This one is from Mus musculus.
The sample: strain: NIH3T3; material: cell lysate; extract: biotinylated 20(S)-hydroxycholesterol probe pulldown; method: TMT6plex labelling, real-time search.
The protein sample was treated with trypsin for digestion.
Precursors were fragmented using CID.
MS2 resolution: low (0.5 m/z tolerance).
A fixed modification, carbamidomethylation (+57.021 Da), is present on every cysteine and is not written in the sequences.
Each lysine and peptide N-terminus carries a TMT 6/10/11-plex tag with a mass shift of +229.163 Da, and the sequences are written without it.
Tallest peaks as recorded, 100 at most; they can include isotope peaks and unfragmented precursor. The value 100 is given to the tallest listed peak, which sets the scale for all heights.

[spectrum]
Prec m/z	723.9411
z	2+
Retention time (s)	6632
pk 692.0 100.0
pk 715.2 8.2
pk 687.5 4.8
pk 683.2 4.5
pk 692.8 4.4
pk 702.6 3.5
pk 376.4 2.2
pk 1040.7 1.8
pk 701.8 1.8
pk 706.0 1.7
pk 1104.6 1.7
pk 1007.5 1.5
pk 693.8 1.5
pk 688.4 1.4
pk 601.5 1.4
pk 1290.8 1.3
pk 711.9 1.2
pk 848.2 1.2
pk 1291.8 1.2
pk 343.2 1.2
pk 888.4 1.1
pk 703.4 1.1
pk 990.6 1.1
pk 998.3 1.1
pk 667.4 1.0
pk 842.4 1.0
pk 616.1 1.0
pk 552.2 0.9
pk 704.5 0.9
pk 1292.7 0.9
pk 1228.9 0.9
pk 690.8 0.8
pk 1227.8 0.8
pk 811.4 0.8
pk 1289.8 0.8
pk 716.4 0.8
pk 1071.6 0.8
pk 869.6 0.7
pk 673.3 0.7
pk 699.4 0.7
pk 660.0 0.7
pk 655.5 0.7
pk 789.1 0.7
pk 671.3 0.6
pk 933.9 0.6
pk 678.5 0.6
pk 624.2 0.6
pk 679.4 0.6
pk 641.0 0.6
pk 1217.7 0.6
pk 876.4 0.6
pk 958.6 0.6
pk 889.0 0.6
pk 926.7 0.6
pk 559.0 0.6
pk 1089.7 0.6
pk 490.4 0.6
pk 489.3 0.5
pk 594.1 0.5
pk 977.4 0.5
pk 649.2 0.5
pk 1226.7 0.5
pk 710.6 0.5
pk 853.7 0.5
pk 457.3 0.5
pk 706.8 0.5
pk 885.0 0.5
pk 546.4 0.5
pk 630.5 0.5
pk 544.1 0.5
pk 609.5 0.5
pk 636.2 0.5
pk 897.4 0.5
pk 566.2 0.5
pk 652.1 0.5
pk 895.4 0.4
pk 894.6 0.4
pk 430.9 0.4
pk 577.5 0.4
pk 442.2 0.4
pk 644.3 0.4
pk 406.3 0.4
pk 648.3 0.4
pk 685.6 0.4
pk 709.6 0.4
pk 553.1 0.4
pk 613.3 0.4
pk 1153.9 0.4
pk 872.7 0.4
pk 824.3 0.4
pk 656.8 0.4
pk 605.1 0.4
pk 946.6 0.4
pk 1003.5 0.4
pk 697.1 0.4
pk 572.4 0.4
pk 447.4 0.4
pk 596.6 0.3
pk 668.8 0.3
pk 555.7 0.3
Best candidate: LNGPVTM[Oxidation]LK
Confidence: likely
Peak labels: [(376.4, "y1"), (715.2, "prec-H2O^2+")]